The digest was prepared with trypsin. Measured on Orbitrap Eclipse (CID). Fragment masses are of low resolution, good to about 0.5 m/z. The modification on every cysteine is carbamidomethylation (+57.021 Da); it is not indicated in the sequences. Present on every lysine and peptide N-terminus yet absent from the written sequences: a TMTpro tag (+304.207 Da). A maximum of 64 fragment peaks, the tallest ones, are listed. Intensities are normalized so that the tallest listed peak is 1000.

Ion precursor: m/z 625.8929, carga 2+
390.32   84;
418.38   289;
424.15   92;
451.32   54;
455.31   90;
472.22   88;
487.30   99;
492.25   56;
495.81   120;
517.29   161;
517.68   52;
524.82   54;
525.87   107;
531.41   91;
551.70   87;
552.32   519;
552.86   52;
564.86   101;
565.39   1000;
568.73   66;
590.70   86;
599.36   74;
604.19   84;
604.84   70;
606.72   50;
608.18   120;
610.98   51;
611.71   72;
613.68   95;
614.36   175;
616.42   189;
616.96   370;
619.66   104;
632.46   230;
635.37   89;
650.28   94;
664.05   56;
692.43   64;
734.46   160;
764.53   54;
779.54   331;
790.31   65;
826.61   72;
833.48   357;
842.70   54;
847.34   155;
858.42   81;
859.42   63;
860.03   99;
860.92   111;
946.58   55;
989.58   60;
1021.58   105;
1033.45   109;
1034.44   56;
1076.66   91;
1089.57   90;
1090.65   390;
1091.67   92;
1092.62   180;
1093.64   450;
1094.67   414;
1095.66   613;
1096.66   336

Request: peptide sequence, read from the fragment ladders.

With a charge of 2+, the precursor at m/z 625.8929 amounts to 1249.771 Da as a neutral molecule.

y series, reading in from the C-terminus, initial value water plus a proton (19.018):
y? 472.22: +453.20 = a stretch that the mass alone does not identify
y? 635.37: +163.15 = Y
y? 734.46: +99.09 = V
y? 833.48: +99.02 = V
From: last y ion; to: whole peptide (MH+); difference: 417.30 = L/I with the terminal +304.21

In the b series, reading runs from the N-terminus and begins at a proton (1.007):
b1 418.38: +417.37 = L/I with the terminal +304.21
b2 517.29: +98.91 = V
b3 616.42: +99.13 = V
b4 779.54: +163.12 = Y
b6 989.58: +210.04 = maybe L/I + P; order not shown
b7 1076.66: +87.08 = S
End of the b ladder to MH+ - H2O: 156.11 = R

Result: LVVY{210.04}SR, incomplete where a mass is shown. Any L could be I.

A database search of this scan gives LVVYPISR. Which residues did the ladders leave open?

PI weighs 210.137, for the gap of 210.04.
The whole peptide comes to 1249.772 Da, against 1249.771 measured.

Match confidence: 99%
What each peak is: 390.32 a1; 418.38 b1; 455.31 y4-NH3; 472.22 y4; 517.29 b2; 616.42 b3; 616.96 precursor-H2O++; 635.37 y5; 734.46 y6; 779.54 b4; 833.48 y7; 989.58 b6; 1076.66 b7